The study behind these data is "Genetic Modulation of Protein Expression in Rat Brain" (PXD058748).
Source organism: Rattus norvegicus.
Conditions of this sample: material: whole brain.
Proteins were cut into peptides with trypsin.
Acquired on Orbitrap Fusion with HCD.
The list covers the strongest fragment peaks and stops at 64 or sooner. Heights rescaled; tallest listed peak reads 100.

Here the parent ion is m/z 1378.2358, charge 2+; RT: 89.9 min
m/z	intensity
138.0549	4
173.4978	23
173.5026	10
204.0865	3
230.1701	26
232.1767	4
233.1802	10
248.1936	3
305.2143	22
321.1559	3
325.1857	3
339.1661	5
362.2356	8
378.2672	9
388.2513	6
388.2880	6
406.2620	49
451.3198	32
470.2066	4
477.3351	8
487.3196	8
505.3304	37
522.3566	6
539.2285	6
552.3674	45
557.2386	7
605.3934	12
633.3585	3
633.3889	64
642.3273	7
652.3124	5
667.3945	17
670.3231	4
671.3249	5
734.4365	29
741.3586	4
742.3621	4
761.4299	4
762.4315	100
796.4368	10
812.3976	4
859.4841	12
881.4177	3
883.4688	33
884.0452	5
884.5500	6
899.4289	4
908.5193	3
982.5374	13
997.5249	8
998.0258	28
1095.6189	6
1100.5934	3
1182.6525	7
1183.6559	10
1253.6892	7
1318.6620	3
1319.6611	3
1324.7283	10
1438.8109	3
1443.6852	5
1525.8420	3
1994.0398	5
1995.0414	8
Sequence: [TMTpro]-TVQEPPGSMSIAASLVSEDTK[TMTpro] (almost certain)
Modified residues: a TMTpro tag on the N-terminus and a TMTpro tag on K21; Chemical formula: C106[13C]14H201N25[15N]4O41S; Share of listed intensity explained: 73%; Protein's organism: Rattus norvegicus
Interpreted peaks:
  451.3198 y1
  552.3674 y2
  667.3945 y3
  796.4368 y4
  883.4688 y5
  982.5374 y6
  1095.6189 y7
  1182.6525 y8
  1253.6892 y9
  1324.7283 y10
  1994.0398 y17
  997.5249 y17²⁺
  406.2620 b1
  505.3304 b2
  633.3889 b3
  762.4315 b4
  859.4841 b5
  1100.5934 b8
  1318.6620 b10
  487.3196 b2-H2O
  378.2672 a1
  477.3351 a2
  605.3934 a3
  734.4365 a4
  339.1661 int PPGS
  470.2066 int PPGSM
  557.2386 int PPGSMS
  305.2143 whole tag
  1183.6559 y8 iso1
  1319.6611 b10 iso1
  1995.0414 y17 iso1